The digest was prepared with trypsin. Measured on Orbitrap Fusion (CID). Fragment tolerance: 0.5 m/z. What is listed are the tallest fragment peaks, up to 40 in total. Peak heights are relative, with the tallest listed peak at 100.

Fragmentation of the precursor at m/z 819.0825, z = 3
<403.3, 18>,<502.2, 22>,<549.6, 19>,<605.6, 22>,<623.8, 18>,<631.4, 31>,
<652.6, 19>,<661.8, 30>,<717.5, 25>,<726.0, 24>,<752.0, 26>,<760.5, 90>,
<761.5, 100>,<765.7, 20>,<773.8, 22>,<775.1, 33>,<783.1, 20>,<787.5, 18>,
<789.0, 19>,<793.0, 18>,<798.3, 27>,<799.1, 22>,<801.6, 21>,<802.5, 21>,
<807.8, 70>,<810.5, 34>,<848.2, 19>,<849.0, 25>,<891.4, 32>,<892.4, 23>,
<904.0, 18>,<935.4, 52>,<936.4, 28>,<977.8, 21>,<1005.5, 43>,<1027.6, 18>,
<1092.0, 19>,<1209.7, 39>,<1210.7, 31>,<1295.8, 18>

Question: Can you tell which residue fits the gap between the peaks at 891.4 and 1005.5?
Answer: Measured gap 114.1 versus residue mass 114.0: a match to asparagine (N).

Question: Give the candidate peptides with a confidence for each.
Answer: LNENIHTIPTIGFNMEEVEVR
Certainty: confident

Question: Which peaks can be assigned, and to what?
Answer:
y3+	403.3
y4+	502.2
y5+	631.4
y6+	760.5
y7+	891.4
y8+	1005.5
y10+	1209.7
y10++	605.6
y11++	661.8
b8+	935.4
b11++	623.8
b12++	652.6
b13++	726.0
b14++	783.1
b17++	977.8
y13-H2O++	752.0
b14-H2O++	773.8
b16-H2O++	904.0
y7+ iso1	892.4
y10+ iso1	1210.7

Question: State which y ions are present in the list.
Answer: y3, y4, y5, y6, y7, y8, y10 and y11.

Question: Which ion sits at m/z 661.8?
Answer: The m/z 661.8 peak is y11++, meaning the last 11 residues (IGFNMEEVEVR), charge 2+.

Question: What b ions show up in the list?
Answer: b8, b11, b12, b13, b14 and b17.

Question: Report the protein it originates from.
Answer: ADP-ribosylation factor 1 (PAPYR_8108, A0ABQ8UBF6), residues 73 to 93.